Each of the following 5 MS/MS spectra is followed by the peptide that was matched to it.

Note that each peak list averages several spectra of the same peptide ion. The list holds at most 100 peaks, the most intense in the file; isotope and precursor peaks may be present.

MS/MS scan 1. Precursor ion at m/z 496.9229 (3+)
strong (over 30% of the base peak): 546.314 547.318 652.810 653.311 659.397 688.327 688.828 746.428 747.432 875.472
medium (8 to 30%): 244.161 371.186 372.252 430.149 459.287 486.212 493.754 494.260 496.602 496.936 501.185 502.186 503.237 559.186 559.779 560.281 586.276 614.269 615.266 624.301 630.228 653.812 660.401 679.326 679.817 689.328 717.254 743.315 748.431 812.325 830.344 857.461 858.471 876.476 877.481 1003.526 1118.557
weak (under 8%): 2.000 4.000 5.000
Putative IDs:
1. IAGEDQESLSSKPK (almost certain, 99%)
Theoretical neutral mass: 1487.7468 Da
Fragment matches: y2 (244.161); b4 (371.186); y3 (372.252); internal GEDQ (430.149); y4 (459.287); b5 (486.212); y9-NH3^2 (493.754); y9-NH3^2 isotope (494.260); y5 (546.314); y5 isotope (547.318); y10^2 (559.779); y10^2 isotope (560.281); a6 (586.276); b6 (614.269); b6 isotope (615.266); y11^2 (624.301); y12^2 (652.810); y12^2 isotope (653.311); y12^2 2nd isotope (653.812); y6 (659.397); y6 isotope (660.401); y13-H2O^2 (679.326); y13-NH3^2 (679.817); y13^2 (688.327); y13^2 isotope (688.828); y13^2 2nd isotope (689.328); b7 (743.315); y7 (746.428); y7 isotope (747.432); y7 2nd isotope (748.431); b8-H2O (812.325); b8 (830.344); y8-H2O (857.461); y8 (875.472); y8 isotope (876.476); y8 2nd isotope (877.481); y9 (1003.526); y10 (1118.557)

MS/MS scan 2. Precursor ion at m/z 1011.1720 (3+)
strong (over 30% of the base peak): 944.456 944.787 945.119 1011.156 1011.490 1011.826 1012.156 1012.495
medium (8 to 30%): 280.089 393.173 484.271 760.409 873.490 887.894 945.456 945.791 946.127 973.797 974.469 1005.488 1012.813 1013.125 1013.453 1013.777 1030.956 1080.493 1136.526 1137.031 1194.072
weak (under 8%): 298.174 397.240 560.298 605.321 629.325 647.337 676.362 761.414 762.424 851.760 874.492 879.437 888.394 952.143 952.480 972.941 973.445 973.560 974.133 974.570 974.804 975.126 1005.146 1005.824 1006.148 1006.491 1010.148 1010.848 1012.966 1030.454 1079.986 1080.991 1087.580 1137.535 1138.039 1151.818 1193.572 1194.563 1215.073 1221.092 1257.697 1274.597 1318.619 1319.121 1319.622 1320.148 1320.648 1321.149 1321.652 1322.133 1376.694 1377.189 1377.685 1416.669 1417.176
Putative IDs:
1. ISPVSYLLVDGIPHEDHMNHTALVLTC(+57.02) (almost certain, 99%)
Theoretical neutral mass: 3030.4943 Da
Fragment matches: y2 (280.089); b3 (298.174); y3 (393.173); b4 (397.240); b5 (484.271); internal PVSYL (560.298); y5 (605.321); b6-H2O (629.325); b6 (647.337); y6 (676.362); b7 (760.409); b7 isotope (761.414); b7 2nd isotope (762.424); b8 (873.490); b8 isotope (874.492); y15^2 (887.894); y15^2 isotope (888.394); y25^3 (944.456); y25^3 isotope (944.787); y25^3 2nd isotope (945.119); y25^3 3rd isotope (945.456); y17^2 (972.941); y17^2 isotope (973.445); parent-H2O^3 (1005.146); parent-NH3^3 (1005.488); parent-NH3^3 isotope (1005.824); parent-NH3^3 2nd isotope (1006.148); parent-NH3^3 3rd isotope (1006.491); parent^3 (1011.156); parent^3 isotope (1011.490); parent^3 2nd isotope (1011.826); parent^3 3rd isotope (1012.156); y18^2 (1030.454); y18^2 isotope (1030.956); y19^2 (1079.986); y19^2 isotope (1080.493); y19^2 2nd isotope (1080.991); b10 (1087.580); y20^2 (1136.526); y20^2 isotope (1137.031); y20^2 2nd isotope (1137.535); y20^2 3rd isotope (1138.039); b12 (1257.697); y22^2 (1274.597); b24^2 (1320.148); b24^2 isotope (1320.648); b24^2 2nd isotope (1321.149); b24^2 3rd isotope (1321.652); b25^2 (1376.694); b25^2 isotope (1377.189); b25^2 2nd isotope (1377.685)

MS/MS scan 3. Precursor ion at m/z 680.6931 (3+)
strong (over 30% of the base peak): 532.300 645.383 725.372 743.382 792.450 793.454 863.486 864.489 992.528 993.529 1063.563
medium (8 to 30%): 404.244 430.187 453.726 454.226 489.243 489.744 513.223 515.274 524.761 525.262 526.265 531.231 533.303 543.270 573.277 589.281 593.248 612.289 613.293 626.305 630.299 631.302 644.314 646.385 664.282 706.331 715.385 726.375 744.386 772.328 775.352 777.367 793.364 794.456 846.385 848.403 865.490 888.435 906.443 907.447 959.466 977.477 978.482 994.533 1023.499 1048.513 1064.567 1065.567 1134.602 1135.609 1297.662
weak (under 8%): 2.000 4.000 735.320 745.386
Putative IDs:
1. ISIGSDAVYAAEAFLQTGVK (almost certain, 99%)
Theoretical neutral mass: 2039.0575 Da
Fragment matches: y4 (404.244); y5-NH3 (515.274); y5 (532.300); y5 isotope (533.303); b6 (573.277); b7-H2O (626.305); b7 (644.314); y6 (645.383); y6 isotope (646.385); a8 (715.385); b8-H2O (725.372); b8-H2O isotope (726.375); b8 (743.382); b8 isotope (744.386); b8 2nd isotope (745.386); y7 (792.450); y7 isotope (793.454); y7 2nd isotope (794.456); y8 (863.486); y8 isotope (864.489); y8 2nd isotope (865.490); b9-H2O (888.435); b9 (906.443); b9 isotope (907.447); b10-H2O (959.466); b10 (977.477); b10 isotope (978.482); y9 (992.528); y9 isotope (993.529); y9 2nd isotope (994.533); b11 (1048.513); y10 (1063.563); y10 isotope (1064.567); y10 2nd isotope (1065.567); y11 (1134.602); y11 isotope (1135.609); y12 (1297.662)

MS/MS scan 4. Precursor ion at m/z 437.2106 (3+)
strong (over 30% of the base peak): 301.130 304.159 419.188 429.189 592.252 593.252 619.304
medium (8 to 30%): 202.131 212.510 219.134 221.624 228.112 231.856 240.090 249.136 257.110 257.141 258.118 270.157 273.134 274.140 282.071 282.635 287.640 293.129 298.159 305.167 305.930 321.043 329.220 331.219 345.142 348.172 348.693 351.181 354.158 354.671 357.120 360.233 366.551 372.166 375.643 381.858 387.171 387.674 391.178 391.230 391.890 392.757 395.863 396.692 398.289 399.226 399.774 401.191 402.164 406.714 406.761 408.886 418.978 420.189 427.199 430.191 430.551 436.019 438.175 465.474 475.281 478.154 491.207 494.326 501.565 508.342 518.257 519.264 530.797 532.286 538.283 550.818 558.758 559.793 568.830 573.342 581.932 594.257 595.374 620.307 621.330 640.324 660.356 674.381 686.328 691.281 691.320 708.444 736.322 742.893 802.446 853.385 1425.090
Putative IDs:
1. HYAGYVTVDER (almost certain, 99%)
Theoretical neutral mass: 1308.6099 Da
Fragment matches: a2 (273.134); b2 (301.130); y2 (304.159); y2 isotope (305.167); y6-NH3^2 (351.181); b3-H2O (354.158); b3 (372.166); b7^2 (396.692); a4 (401.191); y3-NH3 (402.164); y3 (419.188); y3 isotope (420.189); b4 (429.189); b4 isotope (430.191); y4 (518.257); y4 isotope (519.264); b5 (592.252); b5 isotope (593.252); b5 2nd isotope (594.257); y5 (619.304); y5 isotope (620.307); b6 (691.320)

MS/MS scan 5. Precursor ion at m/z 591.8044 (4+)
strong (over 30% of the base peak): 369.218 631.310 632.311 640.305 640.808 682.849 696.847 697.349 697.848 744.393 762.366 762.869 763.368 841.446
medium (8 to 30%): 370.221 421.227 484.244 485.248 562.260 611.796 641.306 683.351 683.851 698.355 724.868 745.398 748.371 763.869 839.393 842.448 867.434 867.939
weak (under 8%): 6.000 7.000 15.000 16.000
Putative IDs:
1. KESPGGPWHFVGLMPLFDPPR (almost certain, 99%)
Theoretical neutral mass: 2363.1885 Da
Fragment matches: y3 (369.218); y3 isotope (370.221); y7^2 (421.227); y4 (484.244); y4 isotope (485.248); b10^2 (562.260); b11^2 (611.796); y5 (631.310); y5 isotope (632.311); b12^2 (640.305); b12^2 isotope (640.808); b12^2 2nd isotope (641.306); b13^2 (696.847); b13^2 isotope (697.349); b13^2 2nd isotope (697.848); b13^2 3rd isotope (698.355); y6 (744.393); y6 isotope (745.398); b14^2 (762.366); b14^2 isotope (762.869); b14^2 2nd isotope (763.368); b14^2 3rd isotope (763.869); b8 (839.393); y7 (841.446); y7 isotope (842.448); b16^2 (867.434); b16^2 isotope (867.939)

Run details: organism=Zea mays. Acquired with CID fragmentation.